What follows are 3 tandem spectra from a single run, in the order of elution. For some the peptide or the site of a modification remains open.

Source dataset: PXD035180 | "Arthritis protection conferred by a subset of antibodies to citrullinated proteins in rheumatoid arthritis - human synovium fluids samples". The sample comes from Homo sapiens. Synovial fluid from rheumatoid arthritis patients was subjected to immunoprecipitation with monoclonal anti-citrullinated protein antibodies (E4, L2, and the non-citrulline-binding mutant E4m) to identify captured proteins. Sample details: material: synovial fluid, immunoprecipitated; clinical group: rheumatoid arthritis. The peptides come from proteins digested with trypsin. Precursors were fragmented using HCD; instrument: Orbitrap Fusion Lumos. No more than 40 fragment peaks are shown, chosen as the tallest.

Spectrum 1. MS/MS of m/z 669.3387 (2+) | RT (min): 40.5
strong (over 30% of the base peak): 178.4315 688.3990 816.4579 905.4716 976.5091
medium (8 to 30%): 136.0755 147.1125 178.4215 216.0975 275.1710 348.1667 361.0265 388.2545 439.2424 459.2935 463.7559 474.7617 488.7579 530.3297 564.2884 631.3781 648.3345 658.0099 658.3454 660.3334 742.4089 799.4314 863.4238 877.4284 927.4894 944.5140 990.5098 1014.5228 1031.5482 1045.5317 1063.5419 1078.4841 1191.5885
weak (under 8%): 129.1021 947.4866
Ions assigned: 742.4089 = b7 | 905.4716 = b8 | 976.5091 = b9 | 488.7579 = b9^2 | 1063.5419 = b10 | 1191.5885 = b11 | 1045.5317 = b10-H2O | 660.3334 = precursor-H2O^2 | 136.0755 = Imm-Y
Top candidate: ISQKGLDYASQQ
Confidence: 0.70
Other possibilities: none of these (confidence 0.30)

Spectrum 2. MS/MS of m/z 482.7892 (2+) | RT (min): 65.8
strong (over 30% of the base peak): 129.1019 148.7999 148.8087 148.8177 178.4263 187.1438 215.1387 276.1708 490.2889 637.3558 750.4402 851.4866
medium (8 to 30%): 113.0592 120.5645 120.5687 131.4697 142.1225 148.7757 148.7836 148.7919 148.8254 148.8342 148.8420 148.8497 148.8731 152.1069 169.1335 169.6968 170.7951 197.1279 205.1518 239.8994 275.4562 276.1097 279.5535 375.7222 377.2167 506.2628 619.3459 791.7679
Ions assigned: 490.2889 = y4 | 637.3558 = y5 | 750.4402 = y6 | 375.7222 = y6^2 | 851.4866 = y7 | 215.1387 = b2 | 619.3459 = y5-H2O | 197.1279 = b2-H2O | 187.1438 = a2 | 276.1708 = int(FK) | 377.2167 = int(FKT) | 506.2628 = int(FKTE)
Top candidate: LTIFKTEL
Confidence: 0.98
Theoretical neutral mass: 963.5641 Da; Organism: Homo sapiens; Residues whose order the peaks leave open: K5-L8

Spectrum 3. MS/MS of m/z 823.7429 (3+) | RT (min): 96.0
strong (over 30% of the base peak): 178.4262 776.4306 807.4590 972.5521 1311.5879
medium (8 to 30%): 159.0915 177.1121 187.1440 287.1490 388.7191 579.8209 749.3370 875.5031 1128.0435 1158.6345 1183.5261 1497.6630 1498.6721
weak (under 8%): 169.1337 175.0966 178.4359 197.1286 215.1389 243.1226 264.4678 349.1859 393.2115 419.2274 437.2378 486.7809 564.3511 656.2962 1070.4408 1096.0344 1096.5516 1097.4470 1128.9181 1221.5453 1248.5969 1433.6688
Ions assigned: 564.3511 = y4 | 776.4306 = y6 | 388.7191 = y6^2 | 875.5031 = y7 | 972.5521 = y8 | 486.7809 = y8^2 | 1158.6345 = y9 | 579.8209 = y9^2 | 1128.0435 = y18^2 | 215.1389 = b2 | 1070.4408 = b9 | 1183.5261 = b10 | 1311.5879 = b11 | 1497.6630 = b12 | 197.1286 = b2-H2O | 1433.6688 = b12-CH4SO | 187.1440 = a2 | 159.0915 = Imm-W | 1498.6721 = b12 isotope
Top candidate: TIDQM[Oxidation]LNSELQWPVPDIYLR and a sodium ion in place of a proton (+21.982 Da), position not fixed by the fragments
Confidence: 0.40
Other possibilities: none of these (confidence 0.60)